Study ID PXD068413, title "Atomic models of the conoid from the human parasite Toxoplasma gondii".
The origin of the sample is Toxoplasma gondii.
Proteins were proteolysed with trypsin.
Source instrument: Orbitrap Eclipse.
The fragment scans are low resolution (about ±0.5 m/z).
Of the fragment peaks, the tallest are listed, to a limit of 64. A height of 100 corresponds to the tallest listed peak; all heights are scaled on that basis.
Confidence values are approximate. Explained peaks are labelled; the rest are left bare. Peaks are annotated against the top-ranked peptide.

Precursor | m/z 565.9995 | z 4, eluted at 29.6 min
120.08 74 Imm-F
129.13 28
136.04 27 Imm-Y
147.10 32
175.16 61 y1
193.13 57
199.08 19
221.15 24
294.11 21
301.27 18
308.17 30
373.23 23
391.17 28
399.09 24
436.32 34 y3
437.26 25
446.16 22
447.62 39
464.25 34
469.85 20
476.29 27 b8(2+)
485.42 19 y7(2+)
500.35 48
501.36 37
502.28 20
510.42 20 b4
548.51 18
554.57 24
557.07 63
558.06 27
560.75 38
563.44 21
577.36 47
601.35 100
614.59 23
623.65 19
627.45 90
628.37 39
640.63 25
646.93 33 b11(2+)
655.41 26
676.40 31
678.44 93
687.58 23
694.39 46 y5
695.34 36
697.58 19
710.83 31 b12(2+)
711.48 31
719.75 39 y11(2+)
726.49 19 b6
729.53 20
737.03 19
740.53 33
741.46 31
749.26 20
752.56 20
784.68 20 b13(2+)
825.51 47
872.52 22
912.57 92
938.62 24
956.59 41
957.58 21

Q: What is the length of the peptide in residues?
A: Number of residues: 18.

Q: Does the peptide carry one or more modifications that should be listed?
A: Yes; oxidation on M4 and oxidation on M11.

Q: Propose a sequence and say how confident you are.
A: KYAM(+15.99)TDPQHGM(+15.99)QFEEFNR (very strong)

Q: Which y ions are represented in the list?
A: y1, y3, y5, y7 and y11.

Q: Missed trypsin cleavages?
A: Uncut after K1; total 1.